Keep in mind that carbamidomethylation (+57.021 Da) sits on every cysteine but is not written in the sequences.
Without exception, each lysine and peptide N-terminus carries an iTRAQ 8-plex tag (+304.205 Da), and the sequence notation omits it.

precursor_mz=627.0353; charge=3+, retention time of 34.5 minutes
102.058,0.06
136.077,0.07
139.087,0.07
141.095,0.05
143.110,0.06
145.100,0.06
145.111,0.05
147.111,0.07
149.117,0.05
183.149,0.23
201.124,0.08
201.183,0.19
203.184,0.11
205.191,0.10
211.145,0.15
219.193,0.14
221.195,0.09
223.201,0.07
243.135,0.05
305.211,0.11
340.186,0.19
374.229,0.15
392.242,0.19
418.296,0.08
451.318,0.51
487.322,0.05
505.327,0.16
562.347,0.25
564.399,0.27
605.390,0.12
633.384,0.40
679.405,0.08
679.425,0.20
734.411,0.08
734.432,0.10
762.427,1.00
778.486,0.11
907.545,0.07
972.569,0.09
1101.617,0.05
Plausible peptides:
1. SLGAEPLEVDLK 0.99
Modifications: only the fixed ones; Molecular formula: C70[13C]14H143N19[15N]2O26; Mass error: -4.4 ppm; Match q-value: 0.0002; Protein match: proton-translocating NAD(P)(+) transhydrogenase (NNT, A0ABI7ZK95); Location: 270-281; Precursor neutral mass: 1878.084 Da
Matched peaks:
m/z 183.149: int. PL-CO
m/z 211.145: int. PL
m/z 243.135: int. LE
m/z 305.211: intact tag
m/z 340.186: int. EPL
m/z 392.242: b1
m/z 451.318: y1
m/z 487.322: b2-H2O
m/z 505.327: b2
m/z 562.347: b3
m/z 564.399: y2
m/z 605.390: a4
m/z 633.384: b4
m/z 679.425: y3
m/z 734.432: a5
m/z 762.427: b5
m/z 778.486: y4
m/z 907.545: y5
m/z 972.569: b7
m/z 1101.617: b8

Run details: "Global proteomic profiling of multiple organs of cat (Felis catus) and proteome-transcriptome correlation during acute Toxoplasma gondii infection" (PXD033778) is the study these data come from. The sample comes from Felis catus. Proteins were digested with trypsin. Mass spectrometer used: TripleTOF 5600.